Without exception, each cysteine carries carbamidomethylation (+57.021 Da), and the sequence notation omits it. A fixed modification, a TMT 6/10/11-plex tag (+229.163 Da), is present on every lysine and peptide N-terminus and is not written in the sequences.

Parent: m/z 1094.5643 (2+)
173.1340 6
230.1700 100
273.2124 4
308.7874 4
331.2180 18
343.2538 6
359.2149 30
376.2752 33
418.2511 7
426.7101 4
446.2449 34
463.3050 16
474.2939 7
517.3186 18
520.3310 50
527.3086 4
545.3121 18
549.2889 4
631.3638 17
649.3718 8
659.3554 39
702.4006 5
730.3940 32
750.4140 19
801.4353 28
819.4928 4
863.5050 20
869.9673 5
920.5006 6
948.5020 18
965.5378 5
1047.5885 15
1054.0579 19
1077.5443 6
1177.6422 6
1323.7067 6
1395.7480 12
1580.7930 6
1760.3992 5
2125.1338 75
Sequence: ESVNAAFEM[Oxidation]TLTEGSK
Estimated probability: 0.99
Formula: C88[13C]8H156N20[15N]2O33S
Mass error: +0.3 ppm
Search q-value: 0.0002
Protein match: Enoyl-CoA hydratase, mitochondrial (ECHS1, P30084)
Peaks accounted for:
230.1700,tag ion
520.3310,y3
659.3554,b4
446.2449,b2
376.2752,y1
730.3940,b5
359.2149,b1
801.4353,b6
863.5050,y6
750.4140,y5
948.5020,b7
517.3186,a3
331.2180,a1
545.3121,b3
631.3638,y4-H2O
463.3050,y2
1047.5885,y8-CH4SO
649.3718,y4
418.2511,a2
1077.5443,b8
920.5006,a7
1323.7067,y10-CH4SO
702.4006,a5
527.3086,b3-H2O

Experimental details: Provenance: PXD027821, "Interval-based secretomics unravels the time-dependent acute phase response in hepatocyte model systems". Sample species: Homo sapiens. Enzyme: trypsin. Mass spectrometer used: Q Exactive.